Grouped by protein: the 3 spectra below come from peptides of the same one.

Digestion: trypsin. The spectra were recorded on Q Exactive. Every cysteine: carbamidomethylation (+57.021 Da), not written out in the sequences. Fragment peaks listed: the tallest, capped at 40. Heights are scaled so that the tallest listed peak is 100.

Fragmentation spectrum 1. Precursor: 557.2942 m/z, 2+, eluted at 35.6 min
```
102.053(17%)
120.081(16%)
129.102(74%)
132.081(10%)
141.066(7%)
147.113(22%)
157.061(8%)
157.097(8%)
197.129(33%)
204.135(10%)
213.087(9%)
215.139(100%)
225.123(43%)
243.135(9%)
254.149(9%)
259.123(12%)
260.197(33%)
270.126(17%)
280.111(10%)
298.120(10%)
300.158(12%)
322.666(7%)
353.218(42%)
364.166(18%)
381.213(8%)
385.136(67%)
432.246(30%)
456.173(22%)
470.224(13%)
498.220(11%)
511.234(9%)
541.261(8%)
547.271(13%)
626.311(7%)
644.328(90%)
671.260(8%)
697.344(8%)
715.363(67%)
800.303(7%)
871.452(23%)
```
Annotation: y1 +K 147.11 | y2 +L 260.20 | y4 +GD 432.25 | y5 +D 547.27 | y6 +P 644.33 | y6^2 322.67 | y7 +A 715.36 | y9 +GV 871.45 | b2 +EL 243.14 | b3 +G 300.16 | y1-H2O 129.10 | y6-H2O 626.31 | y7-H2O 697.34 | b2-H2O 225.12 | b4-H2O 381.21 | a1 102.05 | a2 215.14 | int(GV) 157.10 | int(PD) 213.09 | int(PDGD) 385.14 | int(PDGDL) 498.22
Proposed peptide: ELGVAPDGDLK (confidence 99%)
Likely co-fragmented peptide: EWECFCGK, charge 2, m/z 558.22; its peaks: y2 204.14 | y3 364.17 | y4 511.23 | y5 671.26 | y6 800.30

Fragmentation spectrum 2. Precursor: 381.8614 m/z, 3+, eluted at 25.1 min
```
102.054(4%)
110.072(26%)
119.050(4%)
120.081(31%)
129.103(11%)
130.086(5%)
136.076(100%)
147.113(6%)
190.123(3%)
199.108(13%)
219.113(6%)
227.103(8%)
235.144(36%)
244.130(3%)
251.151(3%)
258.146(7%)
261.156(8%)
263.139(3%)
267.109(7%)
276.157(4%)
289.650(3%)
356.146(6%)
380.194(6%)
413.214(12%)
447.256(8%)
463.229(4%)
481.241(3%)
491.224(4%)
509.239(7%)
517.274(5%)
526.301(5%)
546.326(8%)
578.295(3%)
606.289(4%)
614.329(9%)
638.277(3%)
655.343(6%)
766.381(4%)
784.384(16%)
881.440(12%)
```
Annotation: y1 +K 147.11 | y2 +E 276.16 | y3 +H 413.21 | y4 +L 526.30 | y5 +E 655.34 | y6 +E 784.38 | y7 +P 881.44 | b2 +YV 263.14 | y1-H2O 129.10 | y1-NH3 130.09 | y2-H2O 258.15 | y6-H2O 766.38 | a2 235.14 | int(PE-CO) 199.11 | int(PE) 227.10 | int(LH) 251.15 | int(HE) 267.11 | int(PEE) 356.15 | int(ELH) 380.19 | int(EELH) 509.24 | int(PEELH) 606.29 | imm(E) 102.05 | imm(H) 110.07 | imm(Y) 136.08
Proposed peptide: YVPEELHEK (confidence 99%)

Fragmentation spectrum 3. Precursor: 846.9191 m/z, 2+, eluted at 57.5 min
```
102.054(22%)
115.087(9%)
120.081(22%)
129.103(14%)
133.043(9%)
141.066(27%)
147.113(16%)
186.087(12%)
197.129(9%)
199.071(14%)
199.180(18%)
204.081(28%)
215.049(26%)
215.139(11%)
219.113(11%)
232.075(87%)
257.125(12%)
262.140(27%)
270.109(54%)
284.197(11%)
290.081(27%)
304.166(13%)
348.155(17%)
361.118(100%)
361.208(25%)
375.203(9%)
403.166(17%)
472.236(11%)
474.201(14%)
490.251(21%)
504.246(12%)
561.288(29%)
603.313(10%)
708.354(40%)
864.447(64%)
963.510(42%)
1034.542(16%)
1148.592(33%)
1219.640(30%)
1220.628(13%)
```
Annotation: y1 +K 147.11 | y2 +D 262.14 | y3 +V 361.21 | y4 +E 490.25 | y5 +A 561.29 | y6 +F 708.35 | y8 +GV 864.45 | y9 +V 963.51 | y11 +NA 1148.59 | y12 +A 1219.64 | b2 +AC 232.08 | b3 +E 361.12 | b4 +I 474.20 | y1-H2O 129.10 | y4-H2O 472.24 | a2 204.08 | int(AN) 186.09 | int(FA) 219.11 | int(ANA) 257.13 | int(CE) 290.08 | int(GVF) 304.17 | int(FAE) 348.16 | int(GVFA) 375.20 | int(CEI) 403.17 | imm(E) 102.05 | imm(F) 120.08 | imm(C(cam)) 133.04
Proposed peptide: ACEIANAVGVFAEVDK (confidence 99%)

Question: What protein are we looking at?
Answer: Urocanate hydratase (hutU, S5ZXF6, Treponema pedis).

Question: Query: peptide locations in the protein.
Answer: YVPEELHEK (54-62), ELGVAPDGDLK (236-246), ACEIANAVGVFAEVDK (265-280).

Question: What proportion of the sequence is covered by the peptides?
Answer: 36 of 675 residues; coverage 5%.